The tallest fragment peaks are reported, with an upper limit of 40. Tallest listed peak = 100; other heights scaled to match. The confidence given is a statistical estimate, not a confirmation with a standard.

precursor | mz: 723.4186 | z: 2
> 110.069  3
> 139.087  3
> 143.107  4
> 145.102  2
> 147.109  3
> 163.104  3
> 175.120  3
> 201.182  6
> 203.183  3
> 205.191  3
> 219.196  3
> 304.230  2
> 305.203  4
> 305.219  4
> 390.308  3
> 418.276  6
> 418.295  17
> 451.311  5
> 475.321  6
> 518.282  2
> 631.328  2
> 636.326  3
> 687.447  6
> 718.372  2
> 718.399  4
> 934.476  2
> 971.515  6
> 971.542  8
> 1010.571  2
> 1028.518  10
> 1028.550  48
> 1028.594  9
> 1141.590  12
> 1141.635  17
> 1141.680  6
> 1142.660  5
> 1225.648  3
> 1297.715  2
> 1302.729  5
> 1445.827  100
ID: [iTRAQ8plex]-IGPGVSISANAR (confidence 90%)
Mods: an iTRAQ 8-plex tag on the N-terminus
Formula: C55[13C]7H108N19[15N]O19
Error: -5.4 ppm
From protein: Uncharacterized protein (Ahy_A05g022374, A0A445D0L3)
Taxon: Arachis hypogaea
Precursor neutral mass: 1444.823 Da
Assigned peaks:
175.120	y1
718.372	y7
971.515	y10
1028.550	y11
418.295	b1
475.321	b2
390.308	a1
1445.827	precursor

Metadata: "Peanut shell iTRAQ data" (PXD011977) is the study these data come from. The sample originates from Arachis hypogaea. The sample: run type: fraction series; material: shell; extract: high-pH reversed-phase peptide fraction; itraq channels: mixed treatment conditions. The proteins were cleaved with trypsin. Data were collected on TripleTOF 5600.